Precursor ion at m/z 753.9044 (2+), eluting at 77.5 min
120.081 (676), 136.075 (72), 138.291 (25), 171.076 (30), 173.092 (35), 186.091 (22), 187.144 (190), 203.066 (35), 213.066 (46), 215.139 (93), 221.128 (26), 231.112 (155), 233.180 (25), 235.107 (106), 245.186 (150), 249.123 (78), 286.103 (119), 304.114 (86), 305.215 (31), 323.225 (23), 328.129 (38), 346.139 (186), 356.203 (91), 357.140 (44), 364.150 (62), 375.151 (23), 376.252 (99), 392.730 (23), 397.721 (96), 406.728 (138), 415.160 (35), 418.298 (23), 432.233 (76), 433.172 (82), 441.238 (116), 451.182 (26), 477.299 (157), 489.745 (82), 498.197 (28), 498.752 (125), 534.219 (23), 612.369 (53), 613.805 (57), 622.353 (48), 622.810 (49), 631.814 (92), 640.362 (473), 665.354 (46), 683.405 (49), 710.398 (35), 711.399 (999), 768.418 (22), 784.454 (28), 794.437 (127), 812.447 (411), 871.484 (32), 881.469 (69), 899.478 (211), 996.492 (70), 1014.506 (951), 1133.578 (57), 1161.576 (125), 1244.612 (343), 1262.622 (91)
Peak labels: F immonium at 120.081, Y immonium at 136.075, int. AT at 173.092, int. TL-CO at 187.144, int. SD at 203.066, int. TL at 215.139, int. FT-CO at 221.128, int. FT-H2O at 231.112, int. YA at 235.107, y2 at 245.186, int. FT at 249.123, int. TSD-H2O at 286.103, int. TSD at 304.114, tag ion at 305.215, int. DFT-H2O at 346.139, int. DFT at 364.150, int. ATSD at 375.151, b1 at 376.252, int. TSDF at 451.182, b2 at 477.299, a3 at 612.369, b3-H2O at 622.353, b3 at 640.362, a4 at 683.405, b4 at 711.399, a5 at 784.454, b5-H2O at 794.437, b5 at 812.447, a6 at 871.484, b6-H2O at 881.469, b6 at 899.478, b7-H2O at 996.492, b7 at 1014.506, a8 at 1133.578, b8 at 1161.576, b9-H2O at 1244.612, b9 at 1262.622
Interpretation: [TMTpro]-ATYATSDFTLL, probability 0.99
Molecular formula: C63[13C]7H108N12[15N]2O22
Backbone bonds with an ion: 9 of 10
Source protein: Protease 1 (P15636)
Residues: 312-322
Residues the ladder does not order: none

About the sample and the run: Sampled organism(s): Mus musculus. Conditions of this sample: extract: streptavidin-enriched biotinylated proteins; fraction: fraction 11. The digest was prepared with trypsin. These are HCD spectra.